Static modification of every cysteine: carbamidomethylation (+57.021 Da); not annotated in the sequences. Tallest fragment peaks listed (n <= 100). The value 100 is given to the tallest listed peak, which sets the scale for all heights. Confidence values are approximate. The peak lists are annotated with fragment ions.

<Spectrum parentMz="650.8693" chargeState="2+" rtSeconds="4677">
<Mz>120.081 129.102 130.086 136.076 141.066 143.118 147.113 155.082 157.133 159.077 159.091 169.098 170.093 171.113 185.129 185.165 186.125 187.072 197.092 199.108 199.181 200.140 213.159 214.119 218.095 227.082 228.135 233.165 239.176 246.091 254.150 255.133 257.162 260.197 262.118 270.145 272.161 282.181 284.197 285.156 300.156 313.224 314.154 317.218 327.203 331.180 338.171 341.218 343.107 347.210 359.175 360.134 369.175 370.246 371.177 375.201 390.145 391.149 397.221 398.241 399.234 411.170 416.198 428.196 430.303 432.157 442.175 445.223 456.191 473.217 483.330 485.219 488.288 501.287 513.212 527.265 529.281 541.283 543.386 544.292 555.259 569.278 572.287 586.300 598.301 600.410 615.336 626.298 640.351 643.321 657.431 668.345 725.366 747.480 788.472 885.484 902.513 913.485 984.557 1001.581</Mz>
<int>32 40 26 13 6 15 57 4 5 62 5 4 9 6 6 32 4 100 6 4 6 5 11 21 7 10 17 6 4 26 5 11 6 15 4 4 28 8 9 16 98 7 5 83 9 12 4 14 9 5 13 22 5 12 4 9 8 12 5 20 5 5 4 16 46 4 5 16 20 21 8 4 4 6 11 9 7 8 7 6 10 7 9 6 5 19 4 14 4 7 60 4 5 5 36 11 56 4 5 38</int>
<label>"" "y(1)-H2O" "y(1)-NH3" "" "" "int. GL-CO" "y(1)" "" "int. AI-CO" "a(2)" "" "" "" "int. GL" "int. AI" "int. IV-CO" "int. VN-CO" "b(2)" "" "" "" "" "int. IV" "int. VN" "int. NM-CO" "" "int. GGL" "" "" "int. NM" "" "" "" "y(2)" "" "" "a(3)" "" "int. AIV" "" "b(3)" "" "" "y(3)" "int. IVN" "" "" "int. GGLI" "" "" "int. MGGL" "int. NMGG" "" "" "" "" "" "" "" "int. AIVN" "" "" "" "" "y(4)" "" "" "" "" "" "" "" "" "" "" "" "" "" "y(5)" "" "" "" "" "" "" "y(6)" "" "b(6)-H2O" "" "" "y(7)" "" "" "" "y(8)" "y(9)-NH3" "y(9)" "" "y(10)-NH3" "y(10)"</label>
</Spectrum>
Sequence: DAIVNMGGLIGIK
Match confidence: very high, 99%
PTMs: none
Share of listed intensity explained: 68%
Protein's organism: Treponema denticola

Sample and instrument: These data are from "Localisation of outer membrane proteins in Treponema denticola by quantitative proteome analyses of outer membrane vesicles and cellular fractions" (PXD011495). The sample was taken from Treponema denticola ATCC 35405. Experimental condition: strain: ATCC 35405. The digest was prepared with trypsin. For these measurements the instrument was Q Exactive and fragmentation was done by HCD.